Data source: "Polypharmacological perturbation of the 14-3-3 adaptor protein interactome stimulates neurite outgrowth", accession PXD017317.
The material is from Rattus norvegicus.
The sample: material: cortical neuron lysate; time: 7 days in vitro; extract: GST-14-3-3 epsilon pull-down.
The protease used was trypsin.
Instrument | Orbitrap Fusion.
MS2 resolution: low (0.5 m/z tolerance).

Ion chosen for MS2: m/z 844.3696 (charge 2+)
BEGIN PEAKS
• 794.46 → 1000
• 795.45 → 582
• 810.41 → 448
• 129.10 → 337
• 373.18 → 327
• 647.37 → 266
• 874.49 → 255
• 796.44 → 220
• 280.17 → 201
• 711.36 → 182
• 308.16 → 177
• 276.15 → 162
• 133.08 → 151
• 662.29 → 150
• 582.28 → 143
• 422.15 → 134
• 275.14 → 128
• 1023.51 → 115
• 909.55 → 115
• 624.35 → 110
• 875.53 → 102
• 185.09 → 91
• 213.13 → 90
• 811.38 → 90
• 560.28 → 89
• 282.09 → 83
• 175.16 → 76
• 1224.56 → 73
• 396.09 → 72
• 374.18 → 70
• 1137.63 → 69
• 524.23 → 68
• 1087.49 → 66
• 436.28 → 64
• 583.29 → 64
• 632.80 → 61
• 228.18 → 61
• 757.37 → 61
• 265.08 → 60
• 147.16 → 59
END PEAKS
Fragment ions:
m/z 276.15: y2 +TR
m/z 624.35: y6
m/z 711.36: y7 +S
m/z 874.49: y8 +Y
m/z 1087.49: y10 +NV
m/z 757.37: y15^2
m/z 228.18: b3-18
m/z 147.16: a2
m/z 275.14: a4
m/z 875.53: y8 M+1
Candidate peptides:
  SSAGPSNNVYSGGSM(+15.99)TR - high, 90%
Modifications: oxidation on M15
Calculated mass: 1686.7268 Da
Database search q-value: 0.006
Protein match: Serine/threonine-protein kinase MARK1 (Mark1, O08678)
Taxon: Rattus norvegicus